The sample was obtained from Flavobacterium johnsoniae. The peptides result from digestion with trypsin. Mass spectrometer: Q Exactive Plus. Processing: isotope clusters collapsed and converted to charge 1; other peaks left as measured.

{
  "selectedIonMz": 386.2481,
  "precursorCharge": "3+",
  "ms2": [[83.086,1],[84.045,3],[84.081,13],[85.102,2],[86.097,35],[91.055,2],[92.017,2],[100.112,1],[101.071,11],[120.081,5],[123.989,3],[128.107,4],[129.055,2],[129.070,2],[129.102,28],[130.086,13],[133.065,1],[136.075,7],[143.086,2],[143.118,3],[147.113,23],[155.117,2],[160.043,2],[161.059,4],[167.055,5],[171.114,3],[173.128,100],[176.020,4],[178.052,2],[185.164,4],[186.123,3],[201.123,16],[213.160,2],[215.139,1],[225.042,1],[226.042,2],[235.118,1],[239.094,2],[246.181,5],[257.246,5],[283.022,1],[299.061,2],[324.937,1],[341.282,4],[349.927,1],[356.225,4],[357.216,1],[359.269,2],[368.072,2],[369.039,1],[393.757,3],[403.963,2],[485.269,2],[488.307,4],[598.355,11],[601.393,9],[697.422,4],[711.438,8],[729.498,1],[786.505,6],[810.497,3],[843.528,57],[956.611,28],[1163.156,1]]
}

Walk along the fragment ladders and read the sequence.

Precursor at m/z 386.2481 and 3+, hence neutral mass 1155.722 Da.

Stepping through the y ions from the C-terminus, beginning from water plus a proton (19.018):
y1 147.113: +128.095 = K
y2 246.181: +99.068 = V
y3 359.269: +113.088 = L/I
y4 488.307: +129.038 = E
y5 601.393: +113.086 = L/I
y7 786.505: +185.112 = a gap that fits G + K (order open)
y8 843.528: +57.023 = G
y9 956.611: +113.083 = L/I
Step from the last y ion to MH+: 200.12 = a gap that fits L/I + S, or T + V (order open)

Together the steps give [gap 200.12]LG[gap 185.112]LELVK, with each open stretch written as its mass. L = Leu or Ile.

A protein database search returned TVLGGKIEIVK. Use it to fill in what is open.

- TV: calculated 200.116, observed 200.12
- GK: calculated 185.116, observed 185.112
Peptide mass: 1155.723 Da (calculated).

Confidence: near certain
Assigned peaks:
| m/z | ion |
|---|---|
| 84.045 | imm. E-H2O |
| 84.081 | imm. K-NH3 |
| 86.097 | imm. L/I |
| 129.102 | y1-H2O |
| 130.086 | y1-NH3 |
| 143.118 | int. LG-CO |
| 147.113 | y1 |
| 171.114 | int. LG |
| 173.128 | a2 |
| 185.164 | int. VL-CO |
| 186.123 | int. GK |
| 201.123 | b2 |
| 213.160 | int. VL |
| 246.181 | y2 |
| 359.269 | y3 |
| 393.757 | y7++ |
| 488.307 | y4 |
| 601.393 | y5 |
| 786.505 | y7 |
| 843.528 | y8 |
| 956.611 | y9 |